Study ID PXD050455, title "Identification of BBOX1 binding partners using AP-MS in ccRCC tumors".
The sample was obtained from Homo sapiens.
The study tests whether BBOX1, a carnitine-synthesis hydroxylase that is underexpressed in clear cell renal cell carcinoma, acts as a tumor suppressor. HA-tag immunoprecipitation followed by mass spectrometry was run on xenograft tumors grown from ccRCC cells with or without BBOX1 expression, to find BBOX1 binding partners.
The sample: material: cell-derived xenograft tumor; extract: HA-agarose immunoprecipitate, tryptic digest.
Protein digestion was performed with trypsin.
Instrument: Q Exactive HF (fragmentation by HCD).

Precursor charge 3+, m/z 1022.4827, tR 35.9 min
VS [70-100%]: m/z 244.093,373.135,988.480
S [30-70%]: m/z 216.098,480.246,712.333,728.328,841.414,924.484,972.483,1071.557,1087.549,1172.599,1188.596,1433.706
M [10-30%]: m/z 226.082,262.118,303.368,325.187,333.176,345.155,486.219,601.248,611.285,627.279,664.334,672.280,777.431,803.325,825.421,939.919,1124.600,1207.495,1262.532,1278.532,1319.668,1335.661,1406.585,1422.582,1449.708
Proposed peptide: NEELDAMM[+15.9949]KEASGPINFTVFLTMFGEK
Confidence: more likely than not
Lower-ranked matches: NEELDAMMKEASGPINFTVFLTM[+15.9949]FGEK [less likely]; NEELDAM[+15.9949]MKEASGPINFTVFLTMFGEK [less likely]
From protein: Myosin regulatory light chain 11 (MYL11, Q96A32); Neutral mass: 3064.426 Da
Peak labels for the leading candidate: 216.098 = a2+, 226.082 = b2-H2O+, 244.093 = b2+, 262.118 = int NF, 325.187 = int PIN, 333.176 = y3+, 373.135 = b3+, 480.246 = y4+, 486.219 = b4+, 601.248 = b5+, 611.285 = y5+, 672.280 = b6+, 712.333 = y6+, 803.325 = b7+, 825.421 = y7+, 972.483 = y8+, 1071.557 = y9+, 1172.599 = y10+, 1207.495 = b10+, 1278.532 = b11+, 1319.668 = y11+, 1422.582 = b13+, 1433.706 = y12+